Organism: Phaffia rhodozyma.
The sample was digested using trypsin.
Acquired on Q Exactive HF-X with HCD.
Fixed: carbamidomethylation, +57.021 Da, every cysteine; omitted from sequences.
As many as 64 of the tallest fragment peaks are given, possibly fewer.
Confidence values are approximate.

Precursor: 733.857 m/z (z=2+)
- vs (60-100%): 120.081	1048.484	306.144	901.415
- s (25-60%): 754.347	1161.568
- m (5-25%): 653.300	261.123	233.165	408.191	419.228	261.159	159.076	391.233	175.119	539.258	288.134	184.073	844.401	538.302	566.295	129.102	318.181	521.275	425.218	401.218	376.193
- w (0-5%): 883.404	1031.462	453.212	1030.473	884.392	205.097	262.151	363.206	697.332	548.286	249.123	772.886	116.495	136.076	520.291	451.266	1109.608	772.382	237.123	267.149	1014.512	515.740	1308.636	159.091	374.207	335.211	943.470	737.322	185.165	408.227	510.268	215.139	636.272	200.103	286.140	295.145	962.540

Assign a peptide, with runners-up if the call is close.
TGFLFFTNYNSR
Reliability: firm, 99%

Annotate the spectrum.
{"120.081": "imm(F)", "1048.484": "y8", "306.144": "b3", "901.415": "y7", "754.347": "y6", "1161.568": "y9", "653.300": "y5", "233.165": "FL-CO internal", "419.228": "b4", "261.159": "FL internal", "159.076": "b2", "391.233": "a4", "175.119": "y1", "539.258": "y4", "288.134": "b3-H2O", "538.302": "a5", "566.295": "b5", "318.181": "GFL internal", "401.218": "b4-H2O", "376.193": "y3", "883.404": "y7-H2O", "1031.462": "y8-NH3", "1030.473": "y8-H2O", "884.392": "y7-NH3", "205.097": "GF internal", "262.151": "y2", "548.286": "b5-H2O", "249.123": "FT internal", "136.076": "imm(Y)", "267.149": "FF-CO internal", "515.740": "y8-H2O 2+", "1308.636": "y10", "737.322": "y6-NH3", "408.227": "FLF internal", "636.272": "y5-NH3", "295.145": "FF internal"}

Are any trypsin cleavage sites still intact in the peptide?
Missed cleavages: none.

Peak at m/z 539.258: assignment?
mz=539.258; ion=y4; description=the last 4 residues (YNSR), charge 1+

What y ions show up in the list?
y1, y2, y3, y4, y5, y6, y7, y8, y9 and y10.